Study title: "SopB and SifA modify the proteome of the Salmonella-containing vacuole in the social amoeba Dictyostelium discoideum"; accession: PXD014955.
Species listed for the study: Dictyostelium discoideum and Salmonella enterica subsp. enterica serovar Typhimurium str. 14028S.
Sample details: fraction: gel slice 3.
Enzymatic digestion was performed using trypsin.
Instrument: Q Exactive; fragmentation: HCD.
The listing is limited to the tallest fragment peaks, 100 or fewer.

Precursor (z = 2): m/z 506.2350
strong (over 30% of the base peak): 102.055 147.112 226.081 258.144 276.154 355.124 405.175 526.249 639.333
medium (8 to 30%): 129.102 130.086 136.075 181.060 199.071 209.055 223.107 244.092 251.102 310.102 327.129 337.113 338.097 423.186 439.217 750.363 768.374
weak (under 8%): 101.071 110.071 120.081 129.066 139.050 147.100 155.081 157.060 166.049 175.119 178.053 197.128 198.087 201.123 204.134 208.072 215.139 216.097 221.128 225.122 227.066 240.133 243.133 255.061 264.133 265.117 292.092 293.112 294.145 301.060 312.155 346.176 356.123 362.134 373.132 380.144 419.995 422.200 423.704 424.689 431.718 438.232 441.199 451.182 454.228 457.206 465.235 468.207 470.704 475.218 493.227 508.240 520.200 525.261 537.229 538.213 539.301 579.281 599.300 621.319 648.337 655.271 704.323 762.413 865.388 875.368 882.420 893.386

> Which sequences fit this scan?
{"ENELSYQ(deam)K": 0.99}

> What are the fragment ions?
a1 (102.055) | y1-H2O (129.102) | y1-NH3 (130.086) | imm(Y) (136.075) | y1 (147.112) | int(LS) (201.123) | int(EL-CO) (215.139) | a2 (216.097) | int(SY-CO) (223.107) | int(EL-H2O) (225.122) | b2-H2O (226.081) | b2-NH3 (227.066) | int(EL) (243.133) | b2 (244.092) | int(SY) (251.102) | y2-H2O (258.144) | int(YQ(deam)-CO) (265.117) | y2 (276.154) | int(YQ(deam)) (293.112) | b3-H2O (355.124) | int(SYQ(deam)-H2O) (362.134) | b3 (373.132) | int(SYQ(deam)) (380.144) | y3 (439.217) | b4-H2O (468.207) | int(ELSY) (493.227) | y4-H2O (508.240) | y4 (526.249) | y5-H2O (621.319) | y5 (639.333) | y6-H2O (750.363) | y6 (768.374) | y7-NH3 (865.388) | y7 (882.420)

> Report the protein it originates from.
Major vault protein alpha (mvpA, P34118, Dictyostelium discoideum), residues 741 to 748.

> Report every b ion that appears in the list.
b2 and b3.

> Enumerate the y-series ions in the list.
y1, y2, y3, y4, y5, y6 and y7.

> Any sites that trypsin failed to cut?
No, none.